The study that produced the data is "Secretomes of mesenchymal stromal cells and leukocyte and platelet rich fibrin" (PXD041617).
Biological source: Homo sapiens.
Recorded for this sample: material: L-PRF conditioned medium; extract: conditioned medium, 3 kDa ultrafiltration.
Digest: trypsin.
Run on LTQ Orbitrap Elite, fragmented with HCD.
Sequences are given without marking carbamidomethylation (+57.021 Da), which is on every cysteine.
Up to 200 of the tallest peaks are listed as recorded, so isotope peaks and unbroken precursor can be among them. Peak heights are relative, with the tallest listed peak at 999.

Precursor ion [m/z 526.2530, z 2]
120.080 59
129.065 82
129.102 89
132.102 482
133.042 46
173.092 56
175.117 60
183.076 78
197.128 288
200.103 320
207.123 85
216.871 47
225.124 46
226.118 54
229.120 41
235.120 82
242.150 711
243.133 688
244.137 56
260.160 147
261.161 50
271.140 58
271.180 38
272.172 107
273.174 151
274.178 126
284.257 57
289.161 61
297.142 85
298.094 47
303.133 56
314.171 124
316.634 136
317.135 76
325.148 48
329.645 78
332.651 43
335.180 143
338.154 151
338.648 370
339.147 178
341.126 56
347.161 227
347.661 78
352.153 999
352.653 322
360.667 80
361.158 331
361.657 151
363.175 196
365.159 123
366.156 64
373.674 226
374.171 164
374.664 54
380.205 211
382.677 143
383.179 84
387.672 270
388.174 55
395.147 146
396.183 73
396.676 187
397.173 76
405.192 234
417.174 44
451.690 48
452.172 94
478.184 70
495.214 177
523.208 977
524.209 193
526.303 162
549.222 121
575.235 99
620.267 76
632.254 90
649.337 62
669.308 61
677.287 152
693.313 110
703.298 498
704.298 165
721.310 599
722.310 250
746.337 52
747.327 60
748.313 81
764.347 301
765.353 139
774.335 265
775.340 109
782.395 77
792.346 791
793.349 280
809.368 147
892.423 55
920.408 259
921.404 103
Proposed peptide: AGPHCPTAQL (confidence 99%)
Mods: only the fixed ones
Formula: C44H70N14O14S
Precursor mass error: -0.2 ppm
Intensity explained: 66%
Bonds covered: 8 of 9
Measured neutral mass: 1050.491 Da
Stretches of unproven order: A1-G2
Fragment assignments: 132.102 is y1, 260.160 is y2, 129.065 is b2, 226.118 is b3, 363.175 is b4, 523.208 is b5, 620.267 is b6, 721.310 is b7, 361.158 is b7 2+, 792.346 is b8, 396.676 is b8 2+, 920.408 is b9, 242.150 is y2-H2O, 243.133 is y2-NH3, 314.171 is y3-NH3, 809.368 is y7-NH3, 703.298 is b7-H2O, 352.153 is b7-H2O 2+, 774.335 is b8-H2O, 387.672 is b8-H2O 2+, 335.180 is a4, 495.214 is a5, 693.313 is a7, 764.347 is a8, 173.092 is internal TA, 200.103 is internal AQ, 207.123 is internal PH-CO, 235.120 is internal PH, 395.147 is internal PHC, 452.172 is internal GPHC, 133.042 is imm(C(cam)), 244.137 is y2-NH3 isotope, 261.161 is y2 isotope, 352.653 is b7-H2O 2+ isotope, 361.657 is b7 2+ isotope, 388.174 is b8-H2O 2+ isotope, 524.209 is b5 isotope, 704.298 is b7-H2O isotope, 722.310 is b7 isotope, 765.353 is a8 isotope, 775.340 is b8-H2O isotope, 793.349 is b8 isotope, 921.404 is b9 isotope